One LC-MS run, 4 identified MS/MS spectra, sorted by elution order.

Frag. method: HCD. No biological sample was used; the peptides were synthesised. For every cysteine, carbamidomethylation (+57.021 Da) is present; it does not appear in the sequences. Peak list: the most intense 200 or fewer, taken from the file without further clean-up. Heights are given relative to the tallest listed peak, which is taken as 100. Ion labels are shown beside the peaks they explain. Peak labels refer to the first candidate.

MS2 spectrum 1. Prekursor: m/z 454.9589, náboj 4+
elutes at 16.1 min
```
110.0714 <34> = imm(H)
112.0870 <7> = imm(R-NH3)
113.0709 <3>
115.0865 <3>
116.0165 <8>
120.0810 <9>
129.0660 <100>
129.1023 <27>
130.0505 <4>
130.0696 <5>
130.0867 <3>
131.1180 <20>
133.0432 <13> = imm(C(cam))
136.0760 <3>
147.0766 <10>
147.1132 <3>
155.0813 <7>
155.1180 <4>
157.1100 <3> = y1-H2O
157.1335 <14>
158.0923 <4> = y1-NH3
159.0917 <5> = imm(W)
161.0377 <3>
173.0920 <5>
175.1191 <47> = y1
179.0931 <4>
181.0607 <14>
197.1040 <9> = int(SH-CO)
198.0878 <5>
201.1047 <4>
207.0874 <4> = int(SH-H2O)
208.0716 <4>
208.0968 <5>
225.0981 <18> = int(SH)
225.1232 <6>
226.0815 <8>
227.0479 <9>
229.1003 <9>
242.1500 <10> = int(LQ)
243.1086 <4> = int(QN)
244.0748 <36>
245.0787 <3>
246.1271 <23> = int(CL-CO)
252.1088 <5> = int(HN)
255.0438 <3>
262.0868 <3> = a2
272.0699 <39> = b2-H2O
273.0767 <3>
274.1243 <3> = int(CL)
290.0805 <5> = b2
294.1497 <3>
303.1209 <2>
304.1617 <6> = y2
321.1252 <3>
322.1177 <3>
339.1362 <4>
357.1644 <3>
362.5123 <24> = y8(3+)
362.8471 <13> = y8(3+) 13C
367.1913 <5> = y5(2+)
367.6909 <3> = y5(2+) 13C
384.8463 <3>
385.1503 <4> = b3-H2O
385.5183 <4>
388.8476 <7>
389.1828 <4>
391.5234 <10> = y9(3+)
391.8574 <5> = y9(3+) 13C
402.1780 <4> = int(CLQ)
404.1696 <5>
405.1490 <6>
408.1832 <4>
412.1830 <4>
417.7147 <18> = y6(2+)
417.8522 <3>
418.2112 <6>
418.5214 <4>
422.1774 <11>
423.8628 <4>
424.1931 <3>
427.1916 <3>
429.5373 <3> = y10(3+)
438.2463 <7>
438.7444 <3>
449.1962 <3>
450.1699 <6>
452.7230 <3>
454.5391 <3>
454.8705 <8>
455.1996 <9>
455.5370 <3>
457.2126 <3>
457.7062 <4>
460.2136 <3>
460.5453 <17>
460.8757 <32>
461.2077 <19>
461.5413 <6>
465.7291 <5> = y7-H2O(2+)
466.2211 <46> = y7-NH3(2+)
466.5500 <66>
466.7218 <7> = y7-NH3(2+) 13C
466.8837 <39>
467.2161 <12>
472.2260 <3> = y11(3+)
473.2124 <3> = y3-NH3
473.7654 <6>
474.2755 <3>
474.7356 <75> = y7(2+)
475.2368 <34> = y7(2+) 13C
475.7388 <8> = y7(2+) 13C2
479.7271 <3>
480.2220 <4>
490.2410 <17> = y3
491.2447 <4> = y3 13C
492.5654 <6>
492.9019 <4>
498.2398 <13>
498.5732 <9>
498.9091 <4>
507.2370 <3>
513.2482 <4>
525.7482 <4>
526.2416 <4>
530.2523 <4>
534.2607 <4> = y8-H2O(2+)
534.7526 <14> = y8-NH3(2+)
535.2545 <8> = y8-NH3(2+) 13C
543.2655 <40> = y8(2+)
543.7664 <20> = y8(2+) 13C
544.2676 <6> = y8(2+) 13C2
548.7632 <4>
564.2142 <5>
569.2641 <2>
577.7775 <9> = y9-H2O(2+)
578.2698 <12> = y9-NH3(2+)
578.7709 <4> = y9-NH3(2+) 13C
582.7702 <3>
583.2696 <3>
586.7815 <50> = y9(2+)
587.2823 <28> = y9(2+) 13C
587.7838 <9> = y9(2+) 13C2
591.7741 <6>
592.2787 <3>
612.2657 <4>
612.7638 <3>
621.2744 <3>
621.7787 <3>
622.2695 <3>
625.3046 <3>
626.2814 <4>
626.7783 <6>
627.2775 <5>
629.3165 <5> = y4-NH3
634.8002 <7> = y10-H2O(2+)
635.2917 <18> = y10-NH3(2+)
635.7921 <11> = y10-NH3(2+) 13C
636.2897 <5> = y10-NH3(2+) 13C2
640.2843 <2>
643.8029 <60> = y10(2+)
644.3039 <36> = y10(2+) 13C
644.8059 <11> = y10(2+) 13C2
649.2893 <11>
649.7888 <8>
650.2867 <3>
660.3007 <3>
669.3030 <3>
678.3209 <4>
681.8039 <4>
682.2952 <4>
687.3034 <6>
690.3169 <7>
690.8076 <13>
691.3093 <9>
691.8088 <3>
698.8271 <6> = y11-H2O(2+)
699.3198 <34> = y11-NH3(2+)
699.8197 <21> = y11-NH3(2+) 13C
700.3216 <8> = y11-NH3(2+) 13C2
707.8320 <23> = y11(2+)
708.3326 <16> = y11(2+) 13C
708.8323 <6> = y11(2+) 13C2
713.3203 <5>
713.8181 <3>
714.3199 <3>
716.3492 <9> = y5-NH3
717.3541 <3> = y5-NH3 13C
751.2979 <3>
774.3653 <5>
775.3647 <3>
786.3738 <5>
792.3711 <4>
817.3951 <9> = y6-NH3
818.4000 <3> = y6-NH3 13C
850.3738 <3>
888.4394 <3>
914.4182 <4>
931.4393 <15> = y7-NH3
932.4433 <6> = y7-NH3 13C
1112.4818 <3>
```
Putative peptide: ECLQNSHNTSRWER (near certain, 99%)
Backbone bonds with an ion: 11 of 13

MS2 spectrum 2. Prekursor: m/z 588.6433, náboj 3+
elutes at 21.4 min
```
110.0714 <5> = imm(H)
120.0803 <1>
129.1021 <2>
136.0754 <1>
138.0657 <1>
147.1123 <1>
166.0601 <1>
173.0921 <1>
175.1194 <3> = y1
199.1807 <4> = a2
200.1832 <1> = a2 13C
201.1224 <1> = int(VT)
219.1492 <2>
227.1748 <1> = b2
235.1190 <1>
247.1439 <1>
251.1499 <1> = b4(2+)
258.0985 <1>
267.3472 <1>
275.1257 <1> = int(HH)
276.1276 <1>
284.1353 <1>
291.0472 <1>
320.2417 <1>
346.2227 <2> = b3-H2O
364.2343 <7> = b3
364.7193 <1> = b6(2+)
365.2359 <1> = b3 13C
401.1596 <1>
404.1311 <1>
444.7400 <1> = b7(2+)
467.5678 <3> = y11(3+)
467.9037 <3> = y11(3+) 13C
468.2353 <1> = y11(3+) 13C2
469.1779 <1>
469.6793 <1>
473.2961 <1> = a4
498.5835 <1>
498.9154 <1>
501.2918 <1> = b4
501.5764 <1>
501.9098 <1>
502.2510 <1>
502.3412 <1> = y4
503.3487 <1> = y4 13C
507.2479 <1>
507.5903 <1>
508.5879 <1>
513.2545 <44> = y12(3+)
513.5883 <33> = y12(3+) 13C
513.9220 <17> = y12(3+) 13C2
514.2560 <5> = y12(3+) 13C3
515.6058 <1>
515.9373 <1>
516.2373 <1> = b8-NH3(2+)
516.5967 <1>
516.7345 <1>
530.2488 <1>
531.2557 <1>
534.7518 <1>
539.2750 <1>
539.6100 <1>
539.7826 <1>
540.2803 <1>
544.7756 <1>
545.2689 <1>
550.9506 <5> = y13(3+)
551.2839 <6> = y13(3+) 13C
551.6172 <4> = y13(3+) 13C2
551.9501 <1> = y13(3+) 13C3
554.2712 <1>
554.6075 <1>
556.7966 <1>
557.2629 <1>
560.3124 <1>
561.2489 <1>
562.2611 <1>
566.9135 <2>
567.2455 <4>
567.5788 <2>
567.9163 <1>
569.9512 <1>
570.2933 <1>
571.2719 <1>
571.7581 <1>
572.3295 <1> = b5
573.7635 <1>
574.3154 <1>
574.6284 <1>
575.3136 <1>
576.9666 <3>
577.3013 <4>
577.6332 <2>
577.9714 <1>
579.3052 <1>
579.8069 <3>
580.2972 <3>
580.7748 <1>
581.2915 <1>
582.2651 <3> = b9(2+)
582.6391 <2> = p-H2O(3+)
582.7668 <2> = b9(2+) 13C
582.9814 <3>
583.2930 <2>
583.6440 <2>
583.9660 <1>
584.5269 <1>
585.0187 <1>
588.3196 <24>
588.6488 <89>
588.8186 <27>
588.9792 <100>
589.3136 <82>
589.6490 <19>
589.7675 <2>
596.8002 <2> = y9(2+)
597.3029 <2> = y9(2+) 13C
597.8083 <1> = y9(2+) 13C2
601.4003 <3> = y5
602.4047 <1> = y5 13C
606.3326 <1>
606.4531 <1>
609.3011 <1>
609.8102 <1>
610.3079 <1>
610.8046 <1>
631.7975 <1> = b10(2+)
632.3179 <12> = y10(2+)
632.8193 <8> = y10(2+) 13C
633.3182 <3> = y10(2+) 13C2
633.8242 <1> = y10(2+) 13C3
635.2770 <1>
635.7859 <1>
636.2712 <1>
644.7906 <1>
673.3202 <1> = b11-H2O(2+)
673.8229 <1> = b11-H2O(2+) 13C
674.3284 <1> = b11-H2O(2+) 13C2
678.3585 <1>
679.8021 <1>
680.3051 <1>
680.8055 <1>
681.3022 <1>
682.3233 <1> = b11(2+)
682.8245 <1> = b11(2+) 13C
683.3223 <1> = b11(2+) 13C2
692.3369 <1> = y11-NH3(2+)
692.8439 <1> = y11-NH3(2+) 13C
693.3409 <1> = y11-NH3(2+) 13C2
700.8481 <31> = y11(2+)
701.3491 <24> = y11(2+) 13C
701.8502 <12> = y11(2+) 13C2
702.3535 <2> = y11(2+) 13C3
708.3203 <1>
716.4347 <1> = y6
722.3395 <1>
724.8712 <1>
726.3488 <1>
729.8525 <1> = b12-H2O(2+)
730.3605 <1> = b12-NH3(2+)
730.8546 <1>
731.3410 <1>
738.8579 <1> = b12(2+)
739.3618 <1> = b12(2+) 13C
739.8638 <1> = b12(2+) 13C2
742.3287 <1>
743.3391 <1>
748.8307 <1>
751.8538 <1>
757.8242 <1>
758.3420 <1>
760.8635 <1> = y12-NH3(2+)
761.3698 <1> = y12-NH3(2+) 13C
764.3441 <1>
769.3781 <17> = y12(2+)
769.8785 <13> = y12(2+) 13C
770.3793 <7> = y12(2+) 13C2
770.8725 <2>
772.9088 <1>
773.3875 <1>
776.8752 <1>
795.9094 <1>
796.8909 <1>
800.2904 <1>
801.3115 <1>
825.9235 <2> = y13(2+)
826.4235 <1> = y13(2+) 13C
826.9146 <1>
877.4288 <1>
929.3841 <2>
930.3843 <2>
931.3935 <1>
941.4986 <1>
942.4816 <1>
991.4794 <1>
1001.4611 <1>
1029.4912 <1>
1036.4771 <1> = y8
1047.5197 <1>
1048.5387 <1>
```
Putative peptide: LLHHARCCDVTIIR (near certain, 99%)
Backbone bonds with an ion: 13 of 13

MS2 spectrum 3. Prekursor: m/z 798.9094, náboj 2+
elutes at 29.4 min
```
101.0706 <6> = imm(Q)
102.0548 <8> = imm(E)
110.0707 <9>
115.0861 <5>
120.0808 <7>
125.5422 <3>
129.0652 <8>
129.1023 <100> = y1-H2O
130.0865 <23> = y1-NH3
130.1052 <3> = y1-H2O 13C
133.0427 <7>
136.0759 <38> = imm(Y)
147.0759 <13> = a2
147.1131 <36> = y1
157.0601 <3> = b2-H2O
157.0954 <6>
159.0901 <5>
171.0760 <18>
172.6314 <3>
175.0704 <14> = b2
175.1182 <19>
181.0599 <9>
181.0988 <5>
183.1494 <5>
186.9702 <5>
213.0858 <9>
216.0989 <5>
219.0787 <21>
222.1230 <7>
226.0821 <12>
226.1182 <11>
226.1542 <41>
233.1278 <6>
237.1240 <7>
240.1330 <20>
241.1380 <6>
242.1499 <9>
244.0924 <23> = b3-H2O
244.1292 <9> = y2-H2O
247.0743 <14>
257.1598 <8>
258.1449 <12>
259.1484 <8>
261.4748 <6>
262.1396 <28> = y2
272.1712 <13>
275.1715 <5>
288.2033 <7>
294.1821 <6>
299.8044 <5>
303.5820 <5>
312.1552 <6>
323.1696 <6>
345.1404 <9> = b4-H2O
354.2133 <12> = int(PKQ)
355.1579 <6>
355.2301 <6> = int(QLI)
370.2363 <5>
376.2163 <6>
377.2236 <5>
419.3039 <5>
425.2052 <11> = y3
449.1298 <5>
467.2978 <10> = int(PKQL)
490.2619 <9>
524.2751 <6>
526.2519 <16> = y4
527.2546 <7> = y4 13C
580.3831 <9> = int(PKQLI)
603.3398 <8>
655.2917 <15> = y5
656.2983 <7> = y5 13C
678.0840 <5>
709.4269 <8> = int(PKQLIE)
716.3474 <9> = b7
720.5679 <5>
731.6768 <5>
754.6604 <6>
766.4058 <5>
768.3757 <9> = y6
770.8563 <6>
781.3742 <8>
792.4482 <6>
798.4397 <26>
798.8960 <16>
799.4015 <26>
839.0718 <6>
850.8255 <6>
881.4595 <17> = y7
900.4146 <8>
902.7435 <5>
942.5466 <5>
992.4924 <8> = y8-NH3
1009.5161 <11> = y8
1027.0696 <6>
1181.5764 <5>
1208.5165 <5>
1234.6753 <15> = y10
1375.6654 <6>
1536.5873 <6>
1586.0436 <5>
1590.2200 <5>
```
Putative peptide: SSSTPKQLIETYDK (near certain, 99%)
Backbone bonds with an ion: 10 of 13

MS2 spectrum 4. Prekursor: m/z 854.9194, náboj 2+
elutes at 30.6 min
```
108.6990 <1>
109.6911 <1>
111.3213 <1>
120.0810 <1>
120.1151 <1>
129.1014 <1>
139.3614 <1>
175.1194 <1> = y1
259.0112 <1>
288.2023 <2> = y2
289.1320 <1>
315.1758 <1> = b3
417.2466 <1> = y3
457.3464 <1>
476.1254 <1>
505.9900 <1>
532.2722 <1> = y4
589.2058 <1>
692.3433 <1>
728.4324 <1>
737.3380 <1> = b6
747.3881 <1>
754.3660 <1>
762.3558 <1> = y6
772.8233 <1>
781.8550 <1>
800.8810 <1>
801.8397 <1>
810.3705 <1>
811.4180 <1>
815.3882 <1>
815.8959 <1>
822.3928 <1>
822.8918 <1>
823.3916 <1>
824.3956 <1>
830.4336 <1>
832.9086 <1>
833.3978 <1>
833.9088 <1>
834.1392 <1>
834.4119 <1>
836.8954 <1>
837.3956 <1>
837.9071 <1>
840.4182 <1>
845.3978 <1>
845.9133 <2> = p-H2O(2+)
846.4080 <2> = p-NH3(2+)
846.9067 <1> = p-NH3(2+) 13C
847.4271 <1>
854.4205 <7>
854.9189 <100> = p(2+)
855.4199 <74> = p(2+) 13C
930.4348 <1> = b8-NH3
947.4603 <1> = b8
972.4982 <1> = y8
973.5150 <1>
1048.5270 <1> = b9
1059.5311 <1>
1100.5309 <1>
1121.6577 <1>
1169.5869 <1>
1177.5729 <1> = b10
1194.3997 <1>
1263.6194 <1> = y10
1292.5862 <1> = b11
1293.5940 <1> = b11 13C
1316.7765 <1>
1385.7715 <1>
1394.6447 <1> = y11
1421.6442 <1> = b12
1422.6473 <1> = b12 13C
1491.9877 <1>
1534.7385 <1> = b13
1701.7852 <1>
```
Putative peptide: GTRMYQPLTEDEIR (near certain, 99%)
Backbone bonds with an ion: 9 of 13